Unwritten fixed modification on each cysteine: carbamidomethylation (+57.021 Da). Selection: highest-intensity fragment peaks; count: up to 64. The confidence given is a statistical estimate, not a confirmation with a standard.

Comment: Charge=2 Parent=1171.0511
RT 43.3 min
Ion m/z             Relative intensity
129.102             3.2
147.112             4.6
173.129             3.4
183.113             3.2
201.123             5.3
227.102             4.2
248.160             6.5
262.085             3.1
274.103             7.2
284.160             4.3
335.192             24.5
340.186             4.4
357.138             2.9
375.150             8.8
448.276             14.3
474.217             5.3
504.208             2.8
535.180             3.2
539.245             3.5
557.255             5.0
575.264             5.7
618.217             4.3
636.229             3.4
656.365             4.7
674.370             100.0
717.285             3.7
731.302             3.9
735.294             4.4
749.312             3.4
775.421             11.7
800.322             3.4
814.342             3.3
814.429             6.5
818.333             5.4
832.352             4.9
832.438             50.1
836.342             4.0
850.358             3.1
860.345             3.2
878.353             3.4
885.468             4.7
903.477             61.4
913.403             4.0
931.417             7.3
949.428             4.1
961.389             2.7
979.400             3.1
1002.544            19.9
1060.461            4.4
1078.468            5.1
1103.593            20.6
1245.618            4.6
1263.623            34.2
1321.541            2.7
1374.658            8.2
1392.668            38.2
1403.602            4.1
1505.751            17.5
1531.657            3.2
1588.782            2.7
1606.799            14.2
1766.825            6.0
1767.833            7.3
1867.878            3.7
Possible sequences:
1. VTTGDTCTLECTVAGTPELSTK: 99%
Molecular formula: C95H161N25O39S2; Calculated mass: 2340.0825 Da; Bond coverage: 17 of 21; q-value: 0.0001; From protein: Titin (TTN, Q8WZ42); Residues: 8524-8545; Neutral mass: 2340.088 Da; Order not shown by the fragments: V1-T2, T3-D5, P17-E18
Annotation: y1-18 at 129.102; y1 at 147.112; a2 at 173.129; b2-18 at 183.113; b2 at 201.123; int. PE at 227.102; y2 at 248.160; int. TC at 262.085; int. TGD at 274.103; b3-18 at 284.160; y3 at 335.192; int. PEL at 340.186; int. TTGD at 375.150; y4 at 448.276; b5 at 474.217; int. CTLE at 504.208; b6-18 at 557.255; b6 at 575.264; y6-18 at 656.365; y6 at 674.370; b7-18 at 717.285; b7 at 735.294; y7 at 775.421; y8-18 at 814.429; b8-18 at 818.333; y8 at 832.438; b8 at 836.342; y9-18 at 885.468; y9 at 903.477; b9-18 at 931.417; b9 at 949.428; y10 at 1002.544; b10-18 at 1060.461; b10 at 1078.468; y11 at 1103.593; y12-18 at 1245.618; y12 at 1263.623; b12-18 at 1321.541; y13-18 at 1374.658; y13 at 1392.668; y14 at 1505.751; y15-18 at 1588.782; y15 at 1606.799; y16 at 1766.825; y16 M+1 at 1767.833; y17 at 1867.878

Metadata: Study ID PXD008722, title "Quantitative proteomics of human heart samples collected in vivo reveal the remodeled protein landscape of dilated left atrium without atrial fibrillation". The sample was obtained from Homo sapiens. Sample details: material: right atrium biopsy; clinical group: mitral valve regurgitation; fraction: 4. Protease used: trypsin. The peptide ions were fragmented by HCD; the mass spectrometer was Q Exactive.